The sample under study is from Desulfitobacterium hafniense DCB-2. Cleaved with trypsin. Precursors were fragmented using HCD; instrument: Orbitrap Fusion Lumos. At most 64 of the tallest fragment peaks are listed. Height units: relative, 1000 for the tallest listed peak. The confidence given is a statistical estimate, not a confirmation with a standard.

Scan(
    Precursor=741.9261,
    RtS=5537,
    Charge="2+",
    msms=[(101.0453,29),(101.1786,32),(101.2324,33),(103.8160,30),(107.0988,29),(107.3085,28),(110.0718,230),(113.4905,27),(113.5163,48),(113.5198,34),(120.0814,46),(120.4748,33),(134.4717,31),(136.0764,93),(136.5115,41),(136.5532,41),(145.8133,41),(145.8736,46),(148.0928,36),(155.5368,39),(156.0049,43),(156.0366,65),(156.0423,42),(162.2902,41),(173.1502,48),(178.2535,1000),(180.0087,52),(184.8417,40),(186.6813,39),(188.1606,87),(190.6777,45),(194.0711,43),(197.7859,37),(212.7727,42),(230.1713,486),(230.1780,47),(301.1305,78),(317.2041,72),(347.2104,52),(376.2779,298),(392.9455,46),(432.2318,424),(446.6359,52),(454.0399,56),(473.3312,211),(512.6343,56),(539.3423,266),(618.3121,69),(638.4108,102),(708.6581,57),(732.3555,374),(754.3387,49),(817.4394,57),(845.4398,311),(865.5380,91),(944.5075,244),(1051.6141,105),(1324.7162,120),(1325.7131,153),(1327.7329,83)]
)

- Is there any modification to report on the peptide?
  Yes, this peptide carries a TMT 6/10/11-plex tag on the N-terminus and a TMT 6/10/11-plex tag on K8.

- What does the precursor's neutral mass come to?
  1481.838 Da, from (m/z − 1.00728) × 2.

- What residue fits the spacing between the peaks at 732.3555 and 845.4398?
  The spacing of 113.0843 matches leucine or isoleucine (L/I), whose residue mass is 113.0841.

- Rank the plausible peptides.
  {"[TMT6plex]-SDWNLVYK[TMT6plex]": 0.99}

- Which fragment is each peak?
  230.1713 (whole tag), 432.2318 (b2), 732.3555 (b4), 845.4398 (b5), 376.2779 (y1), 539.3423 (y2), 944.5075 (b6), 1051.6141 (y6), 638.4108 (y3), 136.0764 (imm Y), 865.5380 (y5), 317.2041 (b1), 618.3121 (b3), 817.4394 (a5)

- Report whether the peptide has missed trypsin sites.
  Missed sites: 0.

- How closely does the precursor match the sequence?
  Using the theoretical m/z of 741.9215, one obtains an error of +6.2 ppm.

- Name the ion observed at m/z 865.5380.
  The peak at m/z 865.5380 is y5: the last 5 residues (NLVYK), charge 1+.

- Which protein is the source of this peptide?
  Transcriptional regulator, TetR family (Dhaf_4522, B8FWM5), residues 119 to 126.